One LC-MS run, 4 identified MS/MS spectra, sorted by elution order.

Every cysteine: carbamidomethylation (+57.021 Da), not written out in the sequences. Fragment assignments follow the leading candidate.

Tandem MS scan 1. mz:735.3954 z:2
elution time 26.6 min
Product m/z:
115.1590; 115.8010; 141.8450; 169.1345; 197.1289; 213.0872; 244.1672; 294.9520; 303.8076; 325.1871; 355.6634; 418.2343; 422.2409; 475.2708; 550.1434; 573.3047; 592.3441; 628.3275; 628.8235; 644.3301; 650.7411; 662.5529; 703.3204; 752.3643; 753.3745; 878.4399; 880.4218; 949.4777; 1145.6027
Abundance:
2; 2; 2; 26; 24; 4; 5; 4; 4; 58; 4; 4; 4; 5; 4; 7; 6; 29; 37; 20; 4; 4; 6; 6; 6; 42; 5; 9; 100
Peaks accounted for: 169.13: a2, 197.13: b2, 244.17: y2, 325.19: b3, 418.23: y4, 422.24: b4, 573.30: y11^2, 592.34: b6, 628.33: y12-H2O^2, 628.82: y12-NH3^2, 644.33: y6, 878.44: y8, 949.48: y9, 1145.60: y11
Proposed peptide: PVQPVAPHPESSPK
Confidence: 99%
Precursor mass error: +6.0 ppm

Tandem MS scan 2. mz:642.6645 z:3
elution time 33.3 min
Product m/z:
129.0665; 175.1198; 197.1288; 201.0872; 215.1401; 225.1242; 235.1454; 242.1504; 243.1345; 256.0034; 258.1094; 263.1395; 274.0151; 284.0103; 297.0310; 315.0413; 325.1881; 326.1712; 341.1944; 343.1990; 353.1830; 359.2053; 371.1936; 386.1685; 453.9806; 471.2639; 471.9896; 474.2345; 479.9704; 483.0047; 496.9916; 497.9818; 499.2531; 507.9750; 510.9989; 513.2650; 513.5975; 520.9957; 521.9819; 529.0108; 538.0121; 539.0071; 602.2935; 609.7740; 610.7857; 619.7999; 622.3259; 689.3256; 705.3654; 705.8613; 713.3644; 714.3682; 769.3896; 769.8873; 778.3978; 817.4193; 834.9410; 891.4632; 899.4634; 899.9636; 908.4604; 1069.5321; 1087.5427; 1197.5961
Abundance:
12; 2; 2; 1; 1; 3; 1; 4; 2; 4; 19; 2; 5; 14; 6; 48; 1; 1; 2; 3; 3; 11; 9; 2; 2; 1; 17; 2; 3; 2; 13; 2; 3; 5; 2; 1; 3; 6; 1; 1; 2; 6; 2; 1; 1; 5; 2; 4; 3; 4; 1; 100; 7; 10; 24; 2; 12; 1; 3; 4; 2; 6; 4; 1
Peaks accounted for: 129.07: b2, 175.12: y1, 201.09: internal-AE, 215.14: internal-EL-CO, 225.12: internal-EL-H2O, 242.15: internal-LQ, 243.13: internal-EL, 258.11: b3, 341.19: y3-H2O, 343.20: a4, 353.18: b4-H2O, 359.21: y3, 371.19: b4, 474.23: y4, 499.25: b5, 602.29: y5, 622.33: y11^2, 689.33: y6, 705.37: y13-H2O^2, 705.86: y13-NH3^2, 714.37: y13^2, 769.39: y14-H2O^2, 769.89: y14-NH3^2, 778.40: y14^2, 834.94: y15^2, 899.46: y16^2, 899.96: y16^2 13C, 1069.53: y10-H2O, 1087.54: y10
Proposed peptide: GAELQPSRPTSLSQDSPR
Confidence: 99%
Precursor mass error: +5.9 ppm

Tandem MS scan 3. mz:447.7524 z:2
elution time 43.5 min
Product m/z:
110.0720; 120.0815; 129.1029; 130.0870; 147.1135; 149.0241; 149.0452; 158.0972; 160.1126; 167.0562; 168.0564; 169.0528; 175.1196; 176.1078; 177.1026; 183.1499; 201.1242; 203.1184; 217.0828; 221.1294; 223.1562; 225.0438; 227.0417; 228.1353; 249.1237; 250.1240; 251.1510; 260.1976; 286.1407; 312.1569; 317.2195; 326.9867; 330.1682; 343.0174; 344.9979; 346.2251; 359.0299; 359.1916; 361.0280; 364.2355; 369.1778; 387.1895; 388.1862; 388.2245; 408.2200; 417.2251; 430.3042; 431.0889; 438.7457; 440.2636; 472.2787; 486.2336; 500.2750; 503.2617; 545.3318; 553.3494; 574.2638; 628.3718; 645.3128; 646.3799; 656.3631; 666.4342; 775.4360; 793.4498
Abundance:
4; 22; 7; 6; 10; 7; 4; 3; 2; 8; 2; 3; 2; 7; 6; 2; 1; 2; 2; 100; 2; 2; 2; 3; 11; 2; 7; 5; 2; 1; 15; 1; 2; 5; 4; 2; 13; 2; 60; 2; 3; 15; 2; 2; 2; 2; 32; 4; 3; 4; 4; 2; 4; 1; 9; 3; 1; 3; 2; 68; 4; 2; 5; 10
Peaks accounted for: 120.08: imm(F), 129.10: y1-H2O, 130.09: y1-NH3, 147.11: y1, 217.08: internal-TD, 221.13: a2, 249.12: b2, 260.20: y2, 286.14: internal-DIG, 312.16: internal-TDI-H2O, 317.22: y3, 330.17: internal-TDI, 387.19: internal-TDIG, 388.22: y7-H2O^2, 430.30: y4, 438.75: p-H2O^2, 545.33: y5, 628.37: y6-H2O, 646.38: y6, 775.44: y7-H2O, 793.45: y7
Proposed peptide: TFTDIGIK
Confidence: 99%
Precursor mass error: +4.9 ppm

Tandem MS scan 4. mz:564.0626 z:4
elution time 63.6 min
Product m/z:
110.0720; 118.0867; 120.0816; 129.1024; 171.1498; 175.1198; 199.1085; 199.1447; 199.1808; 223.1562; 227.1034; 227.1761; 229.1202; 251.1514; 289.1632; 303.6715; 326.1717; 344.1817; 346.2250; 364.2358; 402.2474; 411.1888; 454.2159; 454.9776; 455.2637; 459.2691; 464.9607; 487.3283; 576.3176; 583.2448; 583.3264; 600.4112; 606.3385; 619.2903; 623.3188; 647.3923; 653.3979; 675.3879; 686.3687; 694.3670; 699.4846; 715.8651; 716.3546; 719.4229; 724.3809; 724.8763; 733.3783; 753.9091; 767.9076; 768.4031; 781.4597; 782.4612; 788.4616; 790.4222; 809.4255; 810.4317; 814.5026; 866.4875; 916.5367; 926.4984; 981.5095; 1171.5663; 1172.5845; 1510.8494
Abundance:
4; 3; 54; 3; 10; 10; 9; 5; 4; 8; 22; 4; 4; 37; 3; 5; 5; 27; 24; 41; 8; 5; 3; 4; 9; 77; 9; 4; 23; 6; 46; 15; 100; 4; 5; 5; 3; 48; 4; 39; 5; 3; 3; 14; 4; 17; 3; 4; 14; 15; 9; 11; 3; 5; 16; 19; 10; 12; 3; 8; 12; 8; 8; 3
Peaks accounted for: 110.07: imm(H), 120.08: imm(F), 175.12: y1, 199.18: internal-LI-CO, 223.16: a2, 227.18: internal-LI, 251.15: b2, 303.67: y5^2, 326.17: internal-IPD, 346.23: b3-H2O, 364.24: b3, 402.25: y3, 455.26: internal-VLQN, 459.27: y4, 576.32: b5, 606.34: y5, 647.39: a6, 675.39: b6, 694.37: b12^2, 719.42: y6, 724.38: y12-H2O^2, 724.88: y12-NH3^2, 733.38: y12^2, 767.91: b13^2, 768.40: b13^2 13C, 788.46: b7, 866.49: y7, 916.54: b8, 926.50: b16^2, 981.51: y8
Proposed peptide: HLIPDVLQNNKDFLFGNIR
Confidence: 99%
Precursor mass error: +6.5 ppm

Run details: Organism(s): Homo sapiens. Enzyme: trypsin. Method used for fragmentation: HCD.